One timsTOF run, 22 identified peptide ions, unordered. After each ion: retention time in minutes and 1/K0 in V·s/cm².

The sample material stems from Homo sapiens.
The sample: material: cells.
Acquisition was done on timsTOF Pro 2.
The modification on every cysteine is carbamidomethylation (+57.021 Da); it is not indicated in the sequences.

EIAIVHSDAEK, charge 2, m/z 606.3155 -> 1/K0 0.902, RT 38.5 min
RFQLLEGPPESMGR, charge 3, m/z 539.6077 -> 1/K0 0.776, RT 73.3 min
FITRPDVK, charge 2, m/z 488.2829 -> 1/K0 0.821, RT 39.3 min
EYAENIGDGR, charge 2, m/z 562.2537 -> 1/K0 0.872, RT 39.9 min
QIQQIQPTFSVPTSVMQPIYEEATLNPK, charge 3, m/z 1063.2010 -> 1/K0 1.173, RT 107.2 min
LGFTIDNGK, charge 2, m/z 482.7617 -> 1/K0 0.776, RT 72.5 min
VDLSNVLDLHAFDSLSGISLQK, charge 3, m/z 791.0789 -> 1/K0 0.931, RT 110.1 min
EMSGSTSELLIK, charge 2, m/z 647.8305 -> 1/K0 0.920, RT 63.3 min
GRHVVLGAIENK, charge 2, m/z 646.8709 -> 1/K0 0.934, RT 38.2 min
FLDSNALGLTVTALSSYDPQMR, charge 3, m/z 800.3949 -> 1/K0 0.930, RT 109.7 min
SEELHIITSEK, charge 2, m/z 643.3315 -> 1/K0 0.951, RT 47.8 min
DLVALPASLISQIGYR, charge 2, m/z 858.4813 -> 1/K0 1.068, RT 110.4 min
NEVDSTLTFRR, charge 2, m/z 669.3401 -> 1/K0 0.944, RT 51.1 min
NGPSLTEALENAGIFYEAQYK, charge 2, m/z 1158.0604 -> 1/K0 1.249, RT 106.8 min
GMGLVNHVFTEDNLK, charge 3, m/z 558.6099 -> 1/K0 0.797, RT 76.2 min
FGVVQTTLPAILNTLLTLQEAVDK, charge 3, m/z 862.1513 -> 1/K0 0.942, RT 118.8 min
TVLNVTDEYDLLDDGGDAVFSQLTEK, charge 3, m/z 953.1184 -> 1/K0 1.123, RT 110.5 min
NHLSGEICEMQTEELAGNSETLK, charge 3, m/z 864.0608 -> 1/K0 0.939, RT 75.8 min
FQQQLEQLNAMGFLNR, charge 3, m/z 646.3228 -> 1/K0 0.918, RT 96.7 min
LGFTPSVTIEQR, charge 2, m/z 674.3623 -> 1/K0 0.960, RT 75.1 min
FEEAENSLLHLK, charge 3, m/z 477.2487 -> 1/K0 0.794, RT 67.9 min
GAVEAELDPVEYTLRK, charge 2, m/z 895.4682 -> 1/K0 1.125, RT 79.6 min